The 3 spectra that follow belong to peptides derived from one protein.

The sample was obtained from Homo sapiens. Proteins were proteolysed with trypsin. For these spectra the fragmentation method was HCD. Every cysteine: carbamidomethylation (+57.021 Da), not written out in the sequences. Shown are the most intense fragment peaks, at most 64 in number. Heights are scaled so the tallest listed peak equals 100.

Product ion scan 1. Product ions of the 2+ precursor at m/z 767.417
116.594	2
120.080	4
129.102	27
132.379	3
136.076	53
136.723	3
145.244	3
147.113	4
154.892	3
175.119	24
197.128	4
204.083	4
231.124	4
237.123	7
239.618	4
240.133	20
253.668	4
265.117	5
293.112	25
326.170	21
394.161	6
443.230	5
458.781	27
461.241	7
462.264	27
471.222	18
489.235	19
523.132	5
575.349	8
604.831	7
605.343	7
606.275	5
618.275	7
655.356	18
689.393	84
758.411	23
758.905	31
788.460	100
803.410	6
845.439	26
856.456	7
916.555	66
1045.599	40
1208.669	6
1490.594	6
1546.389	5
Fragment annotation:
mz,ion
136.076,imm. Y
175.119,y1
197.128,a2
237.123,int TY-CO
265.117,int TY
293.112,int YE
326.170,b3
394.161,int TYE
458.781,y8++
461.241,a4
462.264,y4
471.222,b4-H2O
489.235,b4
575.349,y5
604.831,y10++
618.275,b5
655.356,y11++
689.393,y6
758.411,precursor-H2O++
758.905,precursor-NH3++
788.460,y7
845.439,b7
916.555,y8
1045.599,y9
1208.669,y10
Call: (pyro)-QLTYEKVNLSSIR
Match confidence: almost certain, 99%
Close rivals: none in contention

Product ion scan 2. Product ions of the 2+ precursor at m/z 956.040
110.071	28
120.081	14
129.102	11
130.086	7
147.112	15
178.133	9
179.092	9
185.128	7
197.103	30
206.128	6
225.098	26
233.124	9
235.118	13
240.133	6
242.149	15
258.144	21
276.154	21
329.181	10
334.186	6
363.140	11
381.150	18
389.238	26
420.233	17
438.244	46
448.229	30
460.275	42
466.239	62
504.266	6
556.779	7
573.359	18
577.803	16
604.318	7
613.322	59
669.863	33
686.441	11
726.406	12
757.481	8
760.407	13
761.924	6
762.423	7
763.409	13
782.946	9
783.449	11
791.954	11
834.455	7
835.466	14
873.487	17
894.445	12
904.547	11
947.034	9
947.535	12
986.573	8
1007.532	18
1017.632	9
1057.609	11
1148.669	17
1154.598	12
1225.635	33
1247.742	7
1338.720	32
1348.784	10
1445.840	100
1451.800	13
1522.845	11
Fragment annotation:
mz,ion
110.071,imm. H
120.081,imm. F
129.102,y1-H2O
130.086,y1-NH3
147.112,y1
185.128,int AL
197.103,int SH-CO
225.098,int SH
235.118,int HP
242.149,b2
258.144,y2-H2O
276.154,y2
329.181,b3
389.238,y3
438.244,a4
448.229,b4-H2O
460.275,y4
466.239,b4
504.266,b9++
573.359,y5
577.803,b10++
604.318,b11-H2O++
613.322,b11++
669.863,b12++
686.441,y6
726.406,b13++
757.481,y7
761.924,b14++
762.423,b14++ 13C
763.409,b7
782.946,y14-H2O++
783.449,y14-H2O++ 13C
791.954,y14++
835.466,y15++
894.445,b8
904.547,y8
947.034,precursor-H2O++
947.535,precursor-NH3++
1007.532,b9
1017.632,y9
1148.669,y10
1154.598,b10
1225.635,b11
1247.742,y11
1338.720,b12
1348.784,y12
1445.840,y13
1451.800,b13
1522.845,b14
Call: LQSHPTVMLFALIALEK
Match confidence: almost certain, 99%
Close rivals: none in contention

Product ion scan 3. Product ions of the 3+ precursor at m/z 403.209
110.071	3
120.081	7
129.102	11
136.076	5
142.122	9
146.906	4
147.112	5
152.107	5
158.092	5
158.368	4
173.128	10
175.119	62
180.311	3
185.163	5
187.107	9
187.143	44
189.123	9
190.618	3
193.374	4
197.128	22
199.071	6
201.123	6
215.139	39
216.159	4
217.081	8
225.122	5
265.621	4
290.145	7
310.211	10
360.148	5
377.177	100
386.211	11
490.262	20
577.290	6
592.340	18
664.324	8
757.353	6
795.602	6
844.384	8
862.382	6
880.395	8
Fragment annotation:
mz,ion
158.092,y1-NH3
173.128,int IS-CO
175.119,y1
187.143,a2
197.128,b2-H2O
199.071,int SE-H2O
201.123,int IS
215.139,b2
217.081,int SE
290.145,y2
310.211,b3-H2O
360.148,y3-NH3
377.177,y3
490.262,y4
577.290,y5
664.324,y6
862.382,y8-H2O
880.395,y8
Call: LTISESSISDR
Match confidence: almost certain, 99%
Close rivals: none in contention

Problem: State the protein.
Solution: RING finger and SPRY domain-containing protein 1 (RSPRY1, Q96DX4).

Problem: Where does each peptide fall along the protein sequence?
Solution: LQSHPTVMLFALIALEK (236-252), LTISESSISDR (261-271), QLTYEKVNLSSIR (307-319).

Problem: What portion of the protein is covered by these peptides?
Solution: 41 out of 576 residues (7%).